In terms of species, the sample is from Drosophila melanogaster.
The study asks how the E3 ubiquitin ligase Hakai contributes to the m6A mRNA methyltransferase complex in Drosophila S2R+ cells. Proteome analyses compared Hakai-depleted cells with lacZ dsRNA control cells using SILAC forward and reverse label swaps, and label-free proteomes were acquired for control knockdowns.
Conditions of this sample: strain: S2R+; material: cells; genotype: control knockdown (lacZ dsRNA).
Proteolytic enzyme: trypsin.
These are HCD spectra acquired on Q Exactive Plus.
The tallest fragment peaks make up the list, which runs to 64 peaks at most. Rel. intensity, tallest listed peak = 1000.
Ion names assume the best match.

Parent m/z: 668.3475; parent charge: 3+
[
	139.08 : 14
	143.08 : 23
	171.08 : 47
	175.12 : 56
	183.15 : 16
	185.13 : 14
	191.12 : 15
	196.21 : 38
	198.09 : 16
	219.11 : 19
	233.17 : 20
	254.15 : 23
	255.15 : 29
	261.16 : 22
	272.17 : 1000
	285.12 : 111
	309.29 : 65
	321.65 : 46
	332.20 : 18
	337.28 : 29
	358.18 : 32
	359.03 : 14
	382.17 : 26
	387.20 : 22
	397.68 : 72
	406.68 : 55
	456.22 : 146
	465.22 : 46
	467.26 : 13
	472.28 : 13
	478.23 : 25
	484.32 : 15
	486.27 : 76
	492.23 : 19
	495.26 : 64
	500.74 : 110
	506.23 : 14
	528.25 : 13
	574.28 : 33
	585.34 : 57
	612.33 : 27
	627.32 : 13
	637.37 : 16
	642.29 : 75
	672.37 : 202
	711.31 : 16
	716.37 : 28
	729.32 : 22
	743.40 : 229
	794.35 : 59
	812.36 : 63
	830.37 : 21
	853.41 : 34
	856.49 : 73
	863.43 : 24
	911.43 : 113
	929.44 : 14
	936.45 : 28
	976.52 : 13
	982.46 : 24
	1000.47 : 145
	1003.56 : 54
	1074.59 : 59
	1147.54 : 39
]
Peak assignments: 175.12: y1+, 272.17: y2+, 387.20: y3+, 486.27: y4+, 585.34: y5+, 672.37: y6+, 743.40: y7+, 856.49: y8+, 1003.56: y9+, 1074.59: y10+, 171.08: b2+, 285.12: b3+, 382.17: b4+, 495.26: b5+, 642.29: b6+, 729.32: b7+, 830.37: b8+, 929.44: b9+, 1000.47: b10+, 1147.54: b11+, 255.15: y2-NH3+, 478.23: b5-NH3+, 711.31: b7-H2O+, 812.36: b8-H2O+, 911.43: b9-H2O+, 982.46: b10-H2O+, 143.08: a2+, 467.26: a5+, 185.13: int. LA, 191.12: int. AF-CO, 219.11: int. AF, 233.17: int. FL-CO, 261.16: int. FL, 332.20: int. AFL, 358.18: int. PIM[Oxidation]
Likeliest peptide: [Delta:H(2)C(2)]-SGNPIM[Oxidation]STVAFLASVVDPR
Estimated confidence: 60%
Measured neutral mass: 2002.021 Da